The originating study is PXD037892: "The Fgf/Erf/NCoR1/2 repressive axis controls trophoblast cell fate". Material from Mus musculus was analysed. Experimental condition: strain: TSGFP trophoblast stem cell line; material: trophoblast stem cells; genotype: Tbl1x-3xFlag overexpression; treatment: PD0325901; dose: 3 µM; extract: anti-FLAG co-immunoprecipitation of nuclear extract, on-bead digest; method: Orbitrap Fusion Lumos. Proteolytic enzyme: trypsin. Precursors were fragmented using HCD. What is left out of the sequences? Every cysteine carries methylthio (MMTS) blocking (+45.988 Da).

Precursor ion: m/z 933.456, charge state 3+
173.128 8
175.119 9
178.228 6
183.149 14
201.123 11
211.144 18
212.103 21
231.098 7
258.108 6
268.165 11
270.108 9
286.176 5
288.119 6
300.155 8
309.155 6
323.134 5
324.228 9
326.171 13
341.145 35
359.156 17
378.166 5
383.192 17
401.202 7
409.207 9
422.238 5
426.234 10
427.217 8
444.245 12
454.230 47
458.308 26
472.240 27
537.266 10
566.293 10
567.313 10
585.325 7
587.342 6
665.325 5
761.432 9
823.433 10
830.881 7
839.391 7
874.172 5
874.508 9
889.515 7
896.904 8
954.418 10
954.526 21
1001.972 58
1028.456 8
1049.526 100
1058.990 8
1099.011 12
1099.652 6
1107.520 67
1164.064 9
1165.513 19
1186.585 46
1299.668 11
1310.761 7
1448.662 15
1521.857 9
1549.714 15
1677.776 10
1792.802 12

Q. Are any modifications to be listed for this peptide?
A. No, there is none to report.

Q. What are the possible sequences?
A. ADATLIPNPLDQTCIHPESYDIAVR
Confidence in the match: very high, 99%

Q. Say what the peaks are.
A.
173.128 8 unassigned
175.119 9 y1
178.228 6 unassigned
183.149 14 IP-CO internal
201.123 11 unassigned
211.144 18 IP internal
212.103 21 PN internal
231.098 7 unassigned
258.108 6 b3
268.165 11 ATL-H2O internal
270.108 9 DAT-H2O internal
286.176 5 ATL internal
288.119 6 DAT internal
300.155 8 DIA internal
309.155 6 PNP internal
323.134 5 unassigned
324.228 9 LIP internal
326.171 13 PLD internal
341.145 35 b4-H2O
359.156 17 b4
378.166 5 unassigned
383.192 17 unassigned
401.202 7 DATL internal
409.207 9 unassigned
422.238 5 IPNP internal
426.234 10 unassigned
427.217 8 unassigned
444.245 12 a5
454.230 47 b5-H2O
458.308 26 y4
472.240 27 b5
537.266 10 PNPLD internal
566.293 10 unassigned
567.313 10 b6-H2O
585.325 7 b6
587.342 6 unassigned
665.325 5 PNPLDQ internal
761.432 9 unassigned
823.433 10 y7
830.881 7 y14-NH3^2+
839.391 7 y14^2+
874.172 5 unassigned
874.508 9 unassigned
889.515 7 unassigned
896.904 8 y15^2+
954.418 10 unassigned
954.526 21 unassigned
1001.972 58 y17^2+
1028.456 8 unassigned
1049.526 100 y9
1058.990 8 y18^2+
1099.011 12 y19-NH3^2+
1099.652 6 unassigned
1107.520 67 y19^2+
1164.064 9 y20^2+
1165.513 19 unassigned
1186.585 46 y10
1299.668 11 y11
1310.761 7 unassigned
1448.662 15 y12
1521.857 9 unassigned
1549.714 15 y13
1677.776 10 y14
1792.802 12 y15

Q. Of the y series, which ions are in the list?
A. y1, y4, y7, y9, y10, y11, y12, y13, y14, y15, y17, y18, y19 and y20.

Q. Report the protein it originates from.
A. S1 RNA-binding domain-containing protein 1 (Srbd1, Q497V5), residues 801 to 825.